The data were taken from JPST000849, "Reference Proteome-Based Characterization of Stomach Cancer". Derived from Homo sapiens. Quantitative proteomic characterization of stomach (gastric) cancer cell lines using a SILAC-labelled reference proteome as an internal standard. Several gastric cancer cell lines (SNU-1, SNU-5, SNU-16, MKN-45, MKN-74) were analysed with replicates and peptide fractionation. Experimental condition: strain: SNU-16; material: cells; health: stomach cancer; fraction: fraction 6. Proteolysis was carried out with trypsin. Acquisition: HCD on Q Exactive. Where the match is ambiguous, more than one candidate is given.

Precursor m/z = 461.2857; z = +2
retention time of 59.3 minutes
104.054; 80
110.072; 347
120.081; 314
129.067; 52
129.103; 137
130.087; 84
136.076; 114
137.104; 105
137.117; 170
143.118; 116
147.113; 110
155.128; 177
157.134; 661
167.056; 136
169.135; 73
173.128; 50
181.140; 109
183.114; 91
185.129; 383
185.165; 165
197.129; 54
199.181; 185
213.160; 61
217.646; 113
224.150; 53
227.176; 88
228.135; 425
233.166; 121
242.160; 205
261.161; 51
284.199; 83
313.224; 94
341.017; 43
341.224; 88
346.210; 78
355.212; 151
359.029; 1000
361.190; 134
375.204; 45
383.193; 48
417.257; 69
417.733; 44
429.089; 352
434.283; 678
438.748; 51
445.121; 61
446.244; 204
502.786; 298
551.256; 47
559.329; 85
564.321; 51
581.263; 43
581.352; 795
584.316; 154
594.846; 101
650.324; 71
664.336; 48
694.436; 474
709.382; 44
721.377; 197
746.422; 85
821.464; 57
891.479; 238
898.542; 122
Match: AGVIFPVGR(+6.02)
Probability correct: 99%
Modified residues: a heavy SILAC label on R9 | Molecular formula: C37[13C]6H70N12O10 | Error: +3.2 ppm | Bond coverage: 5 of 8 | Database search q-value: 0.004 | Observed mass: 920.557 Da | Residues the ladder does not order: A1-G2, P6-G8
Marked peaks:
181.14 y1
434.28 y4
217.65 y4^2
581.35 y5
694.44 y6
129.07 b2
228.14 b3
417.26 y4-NH3
564.32 y5-NH3
120.08 imm(F)